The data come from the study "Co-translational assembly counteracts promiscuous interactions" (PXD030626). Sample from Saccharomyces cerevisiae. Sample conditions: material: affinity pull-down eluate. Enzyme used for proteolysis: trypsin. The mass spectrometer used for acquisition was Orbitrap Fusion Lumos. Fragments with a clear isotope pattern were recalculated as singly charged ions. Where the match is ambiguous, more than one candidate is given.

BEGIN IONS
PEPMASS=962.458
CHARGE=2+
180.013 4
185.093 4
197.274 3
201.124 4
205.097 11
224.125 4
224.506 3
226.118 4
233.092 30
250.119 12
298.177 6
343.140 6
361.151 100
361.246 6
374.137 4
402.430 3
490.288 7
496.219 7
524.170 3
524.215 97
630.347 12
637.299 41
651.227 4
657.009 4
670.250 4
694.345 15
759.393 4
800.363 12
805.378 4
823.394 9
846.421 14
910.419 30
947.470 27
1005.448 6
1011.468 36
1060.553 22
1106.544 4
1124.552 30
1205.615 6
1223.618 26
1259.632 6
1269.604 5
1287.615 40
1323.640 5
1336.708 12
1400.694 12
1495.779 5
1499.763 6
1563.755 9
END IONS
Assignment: [+27.9949]-GFQYLYLTSEGM[+15.9949]ETLK [90%]
Mods: formylation on the N-terminus and oxidation on M12 | Theoretical neutral mass: 1922.8972 Da | Explained intensity: 82% | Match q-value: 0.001 | Taxon: Saccharomyces cerevisiae
Assignments:
- a2+, 205.097
- b2+, 233.092
- b3-H2O+, 343.140
- b3+, 361.151
- y3+, 361.246
- y4+, 490.288
- a4+, 496.219
- b4+, 524.215
- y6-CH4SO+, 630.347
- b5+, 637.299
- y6+, 694.345
- y7-CH4SO+, 759.393
- b6+, 800.363
- y7-H2O+, 805.378
- y7+, 823.394
- y14++, 846.421
- y8+, 910.419
- y9-CH4SO+, 947.470
- y9+, 1011.468
- y10-CH4SO+, 1060.553
- y10-H2O+, 1106.544
- y10+, 1124.552
- y11-CH4SO+, 1223.618
- y11-H2O+, 1269.604
- y12-CH4SO+, 1336.708
- y12+, 1400.694
- y13-CH4SO+, 1499.763
- y13+, 1563.755